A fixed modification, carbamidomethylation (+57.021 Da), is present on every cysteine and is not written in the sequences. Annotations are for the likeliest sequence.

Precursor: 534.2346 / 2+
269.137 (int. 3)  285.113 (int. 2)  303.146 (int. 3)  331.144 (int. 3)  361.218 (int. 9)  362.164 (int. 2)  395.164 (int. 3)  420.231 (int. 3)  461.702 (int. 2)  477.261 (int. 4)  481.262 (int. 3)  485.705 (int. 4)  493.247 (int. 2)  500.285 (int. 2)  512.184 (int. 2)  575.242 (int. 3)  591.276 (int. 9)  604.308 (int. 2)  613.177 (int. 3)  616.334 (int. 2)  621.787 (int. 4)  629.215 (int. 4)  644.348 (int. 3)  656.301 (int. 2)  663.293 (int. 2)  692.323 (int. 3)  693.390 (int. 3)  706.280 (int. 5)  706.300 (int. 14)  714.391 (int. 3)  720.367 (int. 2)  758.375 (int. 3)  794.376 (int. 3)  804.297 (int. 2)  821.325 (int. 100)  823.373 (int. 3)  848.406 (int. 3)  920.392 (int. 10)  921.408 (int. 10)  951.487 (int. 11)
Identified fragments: 361.218 is y3 | 591.276 is y5 | 706.300 is y6 | 804.297 is y7-NH3 | 821.325 is y7 | 920.392 is y8
Top candidate: FVDDDDSVR [0.99]
Mods: none | Calculated monoisotopic mass: 1066.4567 Da | Matched intensity: 57% | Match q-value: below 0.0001 | Taxon: Flavobacterium johnsoniae | Observed mass: 1066.455 Da

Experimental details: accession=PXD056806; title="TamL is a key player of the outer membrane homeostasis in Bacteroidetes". The sample was obtained from Flavobacterium johnsoniae. Outer membrane or OMV proteins digested by FASP with trypsin; nanoLC (C18 Aurora 25 cm, 60 min gradient) on timsTOF Pro with DDA-PASEF. Sample details: medium: CYE medium. Enzymatic digestion was performed using trypsin. Acquired on timsTOF Pro.